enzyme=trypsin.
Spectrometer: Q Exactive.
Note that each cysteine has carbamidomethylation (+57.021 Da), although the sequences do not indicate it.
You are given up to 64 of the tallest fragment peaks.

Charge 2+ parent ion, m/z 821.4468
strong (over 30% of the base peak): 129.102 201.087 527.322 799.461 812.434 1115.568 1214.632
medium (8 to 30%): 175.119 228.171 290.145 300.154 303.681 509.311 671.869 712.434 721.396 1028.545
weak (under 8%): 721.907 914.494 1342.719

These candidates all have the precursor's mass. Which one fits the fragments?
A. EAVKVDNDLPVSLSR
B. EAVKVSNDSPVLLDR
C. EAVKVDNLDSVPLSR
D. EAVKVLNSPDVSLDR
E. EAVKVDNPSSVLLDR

EAVKVSNDSPVLLDR, choice B. For the b and y ions, the match counts are 9 for A, 14 for B, 9 for C, 10 for D and 10 for E.

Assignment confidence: very strong
Annotated peaks: y1 (175.119), y2 (290.145), y6 (712.434), y7 (799.461), y8 (914.494), y9 (1028.545), y10 (1115.568), y11 (1214.632), y12 (1342.719), y12^2 (671.869), y13^2 (721.396), b2 (201.087), b3 (300.154), b5 (527.322), b5-18 (509.311), p-18^2 (812.434), int VK (228.171)